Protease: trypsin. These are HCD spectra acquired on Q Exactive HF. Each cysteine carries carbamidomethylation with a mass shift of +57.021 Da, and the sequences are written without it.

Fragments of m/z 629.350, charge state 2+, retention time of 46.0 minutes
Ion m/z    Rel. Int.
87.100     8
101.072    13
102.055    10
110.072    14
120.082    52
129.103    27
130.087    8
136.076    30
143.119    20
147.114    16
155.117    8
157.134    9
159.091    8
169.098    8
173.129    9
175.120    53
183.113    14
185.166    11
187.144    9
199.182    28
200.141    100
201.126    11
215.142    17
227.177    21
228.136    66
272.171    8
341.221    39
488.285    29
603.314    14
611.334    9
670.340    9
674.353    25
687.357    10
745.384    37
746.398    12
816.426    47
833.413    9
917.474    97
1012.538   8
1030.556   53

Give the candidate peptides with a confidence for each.
NLLTAAADAIER
Estimated confidence: almost certain

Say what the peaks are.
  200.141 a2
  917.474 y9
  228.136 b2
  1030.556 y10
  175.120 y1
  816.426 y8
  341.221 b3
  745.384 y7
  488.285 y4
  199.182 internal LL-CO
  674.353 y6
  227.177 internal LL
  215.142 internal LT
  603.314 y5
  102.055 E immonium
  187.144 internal LT-CO

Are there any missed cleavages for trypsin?
Missed cleavages: none.

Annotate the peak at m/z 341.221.
The peak at m/z 341.221 is assigned to b3, which represents the first 3 residues (NLL), charge 1+.

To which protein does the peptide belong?
ATP-binding cassette sub-family D member 1 (ABCD1, P33897), residues 390 to 401.